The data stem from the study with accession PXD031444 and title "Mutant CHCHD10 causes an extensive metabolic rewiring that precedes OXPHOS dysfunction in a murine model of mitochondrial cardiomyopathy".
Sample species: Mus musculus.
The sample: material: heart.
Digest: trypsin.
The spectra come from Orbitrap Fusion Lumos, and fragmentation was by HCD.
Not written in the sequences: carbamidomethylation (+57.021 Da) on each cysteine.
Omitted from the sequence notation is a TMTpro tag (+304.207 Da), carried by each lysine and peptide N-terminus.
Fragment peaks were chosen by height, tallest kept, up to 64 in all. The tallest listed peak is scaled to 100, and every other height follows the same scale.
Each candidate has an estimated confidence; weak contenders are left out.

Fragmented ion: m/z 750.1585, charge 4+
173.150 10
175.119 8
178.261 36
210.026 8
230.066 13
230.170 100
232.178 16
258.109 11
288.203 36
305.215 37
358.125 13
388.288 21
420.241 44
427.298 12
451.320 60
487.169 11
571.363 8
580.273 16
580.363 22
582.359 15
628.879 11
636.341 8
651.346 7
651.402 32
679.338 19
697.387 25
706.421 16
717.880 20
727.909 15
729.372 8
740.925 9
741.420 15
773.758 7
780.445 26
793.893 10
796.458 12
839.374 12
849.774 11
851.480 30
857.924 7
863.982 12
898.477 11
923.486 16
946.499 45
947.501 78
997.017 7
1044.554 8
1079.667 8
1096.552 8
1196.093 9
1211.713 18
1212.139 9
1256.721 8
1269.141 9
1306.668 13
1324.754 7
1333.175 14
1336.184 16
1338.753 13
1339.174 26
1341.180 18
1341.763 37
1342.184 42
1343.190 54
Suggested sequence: DCVCKGEEGAKAEAEK (99%)
PTMs: only the fixed ones
Formula: C102[13C]28H217N25[15N]8O41S2
Bond coverage: 13 of 15
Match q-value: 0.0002
Species: Mus musculus
Identified fragments:
| m/z | ion |
|---|---|
| 258.109 | EGA internal |
| 305.215 | tag ion |
| 420.241 | b1+ |
| 451.320 | y1+ |
| 580.273 | b2+ |
| 580.363 | y2+ |
| 636.341 | b5++ |
| 651.346 | a3+ |
| 651.402 | y3+ |
| 679.338 | b3+ |
| 706.421 | y8++ |
| 729.372 | b7++ |
| 773.758 | y13+++ |
| 780.445 | y4+ |
| 793.893 | b8++ |
| 839.374 | b4+ |
| 849.774 | b15+++ |
| 851.480 | y5+ |
| 857.924 | b10++ |
| 863.982 | y11++ |